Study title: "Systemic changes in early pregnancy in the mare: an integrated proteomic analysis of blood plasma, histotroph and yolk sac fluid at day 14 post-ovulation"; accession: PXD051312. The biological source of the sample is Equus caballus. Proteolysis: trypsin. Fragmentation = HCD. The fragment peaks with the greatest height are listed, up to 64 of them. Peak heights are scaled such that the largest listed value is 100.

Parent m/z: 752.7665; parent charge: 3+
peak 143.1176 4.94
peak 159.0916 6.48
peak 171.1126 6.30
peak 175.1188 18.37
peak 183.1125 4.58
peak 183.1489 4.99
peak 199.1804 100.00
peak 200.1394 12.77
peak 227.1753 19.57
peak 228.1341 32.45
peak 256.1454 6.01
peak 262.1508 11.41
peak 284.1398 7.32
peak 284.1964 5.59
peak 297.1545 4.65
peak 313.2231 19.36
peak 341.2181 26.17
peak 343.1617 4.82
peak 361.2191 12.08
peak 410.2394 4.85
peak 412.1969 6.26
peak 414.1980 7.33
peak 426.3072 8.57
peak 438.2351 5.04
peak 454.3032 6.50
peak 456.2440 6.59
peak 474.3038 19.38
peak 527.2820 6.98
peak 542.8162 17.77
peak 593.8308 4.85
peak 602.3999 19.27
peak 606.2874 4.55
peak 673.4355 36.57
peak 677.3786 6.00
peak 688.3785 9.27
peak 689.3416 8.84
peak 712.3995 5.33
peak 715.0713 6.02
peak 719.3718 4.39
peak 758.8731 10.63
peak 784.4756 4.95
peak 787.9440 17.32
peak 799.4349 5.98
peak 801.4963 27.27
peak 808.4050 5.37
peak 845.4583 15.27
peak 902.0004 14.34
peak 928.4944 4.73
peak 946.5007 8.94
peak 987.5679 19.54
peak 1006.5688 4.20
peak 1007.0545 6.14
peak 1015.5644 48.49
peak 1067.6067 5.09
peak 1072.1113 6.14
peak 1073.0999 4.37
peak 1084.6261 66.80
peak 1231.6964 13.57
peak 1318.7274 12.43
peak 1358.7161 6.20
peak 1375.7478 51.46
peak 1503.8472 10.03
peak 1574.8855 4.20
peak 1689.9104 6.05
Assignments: y1 175.1188 | y2 262.1508 | y3 361.2191 | y4 474.3038 | y5 602.3999 | y6 673.4355 | y7 801.4963 | y8 987.5679 | y9 1084.6261 | y9++ 542.8162 | y10 1231.6964 | y11 1318.7274 | y12 1375.7478 | y12++ 688.3785 | y13 1503.8472 | y14 1574.8855 | y14++ 787.9440 | y15 1689.9104 | y15++ 845.4583 | y16++ 902.0004 | y19++ 1015.5644 | y19+++ 677.3786 | y20++ 1072.1113 | y20+++ 715.0713 | b2 227.1753 | b3 284.1964 | b4 341.2181 | b5 454.3032 | y7-NH3 784.4756 | y9-NH3 1067.6067 | y12-NH3 1358.7161 | y19-NH3++ 1007.0545 | a2 199.1804 | a4 313.2231 | a5 426.3072 | int IG-CO 143.1176 | int IG 171.1126 | int AK 200.1394 | int IGG 228.1341 | int PW-CO 256.1454 | int PW 284.1398 | int PWQ 412.1969 | imm(W) 159.0916
Possible identities:
1) IIGGLLDAKGSFPWQAKLVSR	0.99
Intensity explained: 86%; Neutral mass: 2255.278 Da; Stretches of unproven order: none